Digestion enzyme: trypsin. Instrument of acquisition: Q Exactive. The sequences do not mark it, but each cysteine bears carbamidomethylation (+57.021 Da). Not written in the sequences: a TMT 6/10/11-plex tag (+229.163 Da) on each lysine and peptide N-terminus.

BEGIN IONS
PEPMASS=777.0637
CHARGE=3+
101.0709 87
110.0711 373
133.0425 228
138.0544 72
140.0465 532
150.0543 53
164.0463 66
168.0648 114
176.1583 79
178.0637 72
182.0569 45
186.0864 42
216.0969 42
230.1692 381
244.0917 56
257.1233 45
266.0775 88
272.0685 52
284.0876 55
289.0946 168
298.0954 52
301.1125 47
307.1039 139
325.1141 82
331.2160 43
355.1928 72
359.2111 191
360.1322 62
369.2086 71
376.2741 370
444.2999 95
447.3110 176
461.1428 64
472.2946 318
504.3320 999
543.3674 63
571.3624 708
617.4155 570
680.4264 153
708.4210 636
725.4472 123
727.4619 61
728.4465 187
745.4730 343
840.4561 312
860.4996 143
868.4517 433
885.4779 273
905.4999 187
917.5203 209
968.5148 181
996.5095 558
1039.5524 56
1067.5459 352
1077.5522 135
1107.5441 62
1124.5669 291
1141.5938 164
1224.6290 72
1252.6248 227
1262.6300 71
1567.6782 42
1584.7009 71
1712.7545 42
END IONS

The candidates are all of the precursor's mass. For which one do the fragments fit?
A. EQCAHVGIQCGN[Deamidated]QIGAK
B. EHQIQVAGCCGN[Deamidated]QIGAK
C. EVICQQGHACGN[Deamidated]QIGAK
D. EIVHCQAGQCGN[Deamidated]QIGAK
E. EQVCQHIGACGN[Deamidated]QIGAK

The answer is D. Matched b and y ions by option: 13 for A, 13 for B, 13 for C, 20 for D and 13 for E.

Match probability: 99%
Ions assigned: [(101.0709, "imm Q"), (110.0711, "imm H"), (133.0425, "imm C(cam)"), (186.0864, "internal GQ"), (216.0969, "internal N[Deamidated]Q-CO"), (230.1692, "cleaved tag"), (244.0917, "internal N[Deamidated]Q"), (257.1233, "internal QAG"), (289.0946, "internal CQ"), (298.0954, "internal HC"), (301.1125, "internal GN[Deamidated]Q"), (331.2160, "a1+"), (359.2111, "b1+"), (360.1322, "internal CQA"), (376.2741, "y1+"), (444.2999, "a2+"), (447.3110, "y2+"), (461.1428, "internal QCGN[Deamidated]"), (472.2946, "b2+"), (504.3320, "y3+"), (543.3674, "a3+"), (571.3624, "b3+"), (617.4155, "y4+"), (680.4264, "a4+"), (708.4210, "b4+"), (728.4465, "y5-NH3+"), (745.4730, "y5+"), (840.4561, "a5+"), (860.4996, "y6+"), (868.4517, "b5+"), (917.5203, "y7+"), (968.5148, "a6+"), (996.5095, "b6+"), (1039.5524, "a7+"), (1067.5459, "b7+"), (1077.5522, "y8+"), (1107.5441, "b8-NH3+"), (1124.5669, "b8+"), (1224.6290, "a9+"), (1252.6248, "b9+"), (1262.6300, "y10+"), (1567.6782, "b12-NH3+"), (1584.7009, "b12+"), (1712.7545, "b13+")]